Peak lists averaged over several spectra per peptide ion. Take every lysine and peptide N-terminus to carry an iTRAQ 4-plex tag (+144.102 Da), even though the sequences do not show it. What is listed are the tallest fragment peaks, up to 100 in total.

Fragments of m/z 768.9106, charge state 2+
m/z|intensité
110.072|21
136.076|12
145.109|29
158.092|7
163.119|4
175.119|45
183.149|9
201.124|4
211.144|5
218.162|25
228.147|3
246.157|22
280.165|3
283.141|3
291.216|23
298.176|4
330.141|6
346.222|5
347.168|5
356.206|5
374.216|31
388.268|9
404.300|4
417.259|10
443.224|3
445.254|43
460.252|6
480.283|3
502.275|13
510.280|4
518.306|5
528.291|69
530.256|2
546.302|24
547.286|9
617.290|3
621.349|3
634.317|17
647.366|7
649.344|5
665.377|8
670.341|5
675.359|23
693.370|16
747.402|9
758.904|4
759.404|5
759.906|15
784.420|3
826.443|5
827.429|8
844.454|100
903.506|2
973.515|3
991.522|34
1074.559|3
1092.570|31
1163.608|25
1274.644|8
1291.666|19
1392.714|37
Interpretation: TQATFPISSLGDR
How sure: 99%
Elemental formula: C64[13C]3H109N18[15N]O22
Monoisotopic mass: 1535.8066 Da
Intensity explained: 81%
Order not fixed by the main ion series: G11-D12
Ion assignments: [(844.454, "y8"), (528.291, "b4-H2O"), (175.119, "y1"), (445.254, "b3"), (991.522, "y9"), (1092.570, "y10"), (374.216, "b2"), (145.109, "cleaved tag"), (1163.608, "y11"), (218.162, "a1"), (546.302, "b4"), (675.359, "b5-H2O"), (246.157, "b1"), (1291.666, "y12"), (634.317, "y6"), (693.370, "b5"), (759.906, "precursor-H2O++"), (417.259, "a3"), (747.402, "y7"), (547.286, "y5"), (183.149, "int PI-CO"), (665.377, "a5"), (827.429, "y8-NH3"), (1274.644, "y12-NH3"), (158.092, "y1-NH3"), (460.252, "y4"), (330.141, "y3-NH3"), (211.144, "int PI"), (347.168, "y3"), (346.222, "a2"), (356.206, "b2-H2O"), (826.443, "y8-H2O"), (518.306, "a4"), (298.176, "int PIS"), (201.124, "int IS"), (443.224, "y4-NH3"), (280.165, "int PIS-H2O"), (617.290, "y6-NH3"), (1074.559, "y10-H2O"), (973.515, "b8-NH3"), (530.256, "y5-NH3"), (903.506, "b7")]

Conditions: The sample was taken from Plasmodium falciparum. Acquired with HCD fragmentation.